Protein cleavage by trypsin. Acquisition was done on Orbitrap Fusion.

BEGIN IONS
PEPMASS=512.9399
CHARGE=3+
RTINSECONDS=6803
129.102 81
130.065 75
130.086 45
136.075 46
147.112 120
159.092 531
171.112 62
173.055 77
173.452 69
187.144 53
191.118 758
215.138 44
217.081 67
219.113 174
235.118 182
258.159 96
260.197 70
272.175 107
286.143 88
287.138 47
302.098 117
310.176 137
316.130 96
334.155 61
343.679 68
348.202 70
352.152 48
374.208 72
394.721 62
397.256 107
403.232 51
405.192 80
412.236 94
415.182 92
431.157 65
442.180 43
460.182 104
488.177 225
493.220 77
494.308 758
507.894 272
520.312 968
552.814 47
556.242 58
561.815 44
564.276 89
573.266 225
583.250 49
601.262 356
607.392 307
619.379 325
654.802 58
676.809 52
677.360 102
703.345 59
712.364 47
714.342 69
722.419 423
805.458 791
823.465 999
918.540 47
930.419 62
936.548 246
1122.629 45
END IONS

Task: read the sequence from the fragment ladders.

For precursor m/z 512.9399 and charge 3+: neutral mass 1535.798 Da.

Here is the y series, read from the C-terminus and starting from water plus a proton (19.018):
y1 147.112: +128.094 = K
y2 260.197: +113.085 = L/I
y3 397.256: +137.059 = H
y4 494.308: +97.052 = P
y5 607.392: +113.084 = L/I
y6 722.419: +115.027 = D
y7 823.465: +101.046 = T
y8 936.548: +113.083 = L/I
y9 1122.629: +186.081 = W
Last y ion to whole peptide (MH+): 414.18 = a stretch that the mass alone does not identify

b ions: N-terminus first, starting mass one proton (1.007):
b2 171.112: +170.105 = a gap that may be A + V, or G + L/I (this step gives no order)
b3 286.143: +115.031 = D
b4 415.182: +129.039 = E
b5 601.262: +186.080 = W
b6 714.342: +113.080 = L/I
b8 930.419: +216.077 = a gap that may be C + L/I, or D + T, or E + S (this step gives no order)

These singly charged ions give only part of the sequence: [gap 170.105]DEWLTDLPHLK. L = Leu or Ile.

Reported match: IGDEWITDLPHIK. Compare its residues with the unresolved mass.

IG accounts for the 170.105 gap (calc. 170.106).
Its calculated mass is 1535.798 Da, and the precursor gives 1535.798.

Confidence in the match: 99%
Fragment ions: 129.102 = y_1-H2O, 130.086 = y_1-NH3, 147.112 = y_1, 159.092 = W immonium, 171.112 = b_2, 173.055 = internal GD, 187.144 = internal IT-CO, 215.138 = internal IT, 217.081 = internal TD, 235.118 = internal PH, 260.197 = y_2, 286.143 = b_3, 302.098 = internal GDE, 316.130 = internal EW, 348.202 = internal LPH, 397.256 = y_3, 403.232 = y_7-H2O++, 412.236 = y_7++, 415.182 = b_4, 431.157 = internal DEW, 488.177 = internal GDEW, 494.308 = y_4, 552.814 = y_9-H2O++, 561.815 = y_9++, 573.266 = a_5, 583.250 = b_5-H2O, 601.262 = b_5, 607.392 = y_5, 712.364 = y_12++, 714.342 = b_6, 722.419 = y_6, 805.458 = y_7-H2O, 823.465 = y_7, 918.540 = y_8-H2O, 930.419 = b_8, 936.548 = y_8, 1122.629 = y_9